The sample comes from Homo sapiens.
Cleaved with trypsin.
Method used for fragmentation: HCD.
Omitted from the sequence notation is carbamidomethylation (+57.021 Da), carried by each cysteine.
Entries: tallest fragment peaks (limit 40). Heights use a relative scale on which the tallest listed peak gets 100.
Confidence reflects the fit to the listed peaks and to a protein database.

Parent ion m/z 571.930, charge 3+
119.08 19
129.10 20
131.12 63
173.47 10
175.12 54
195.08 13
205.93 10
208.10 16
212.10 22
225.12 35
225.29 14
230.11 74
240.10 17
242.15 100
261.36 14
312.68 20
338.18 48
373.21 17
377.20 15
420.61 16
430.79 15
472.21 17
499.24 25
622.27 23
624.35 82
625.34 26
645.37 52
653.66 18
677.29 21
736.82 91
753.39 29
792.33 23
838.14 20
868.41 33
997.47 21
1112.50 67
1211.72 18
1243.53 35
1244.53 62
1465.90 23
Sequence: LQTQMDQ[Deamidated]DEGTKYR [very strong]
Mods: deamidation on Q7; Calculated mass: 1712.7676 Da; Explained intensity: 63%; Source protein: Conserved oligomeric Golgi complex subunit 3 (COG3, Q96JB2); Species: Homo sapiens
Labelled peaks:
119.08 19 ?
129.10 20 ?
131.12 63 ?
173.47 10 ?
175.12 54 y(1)
195.08 13 ?
205.93 10 ?
208.10 16 ?
212.10 22 internal-QT-H2O
225.12 35 b(2)-NH3
225.29 14 ?
230.11 74 internal-QT
240.10 17 ?
242.15 100 b(2)
261.36 14 ?
312.68 20 y(5)²⁺
338.18 48 y(2)
373.21 17 ?
377.20 15 y(6)²⁺
420.61 16 ?
430.79 15 ?
472.21 17 ?
499.24 25 y(8)²⁺
622.27 23 y(10)²⁺
624.35 82 y(5)
625.34 26 ?
645.37 52 ?
653.66 18 ?
677.29 21 y(11)-H2O²⁺
736.82 91 y(12)²⁺
753.39 29 y(6)
792.33 23 y(13)-NH3²⁺
838.14 20 ?
868.41 33 y(7)
997.47 21 y(8)
1112.50 67 y(9)
1211.72 18 ?
1243.53 35 y(10)
1244.53 62 ?
1465.90 23 ?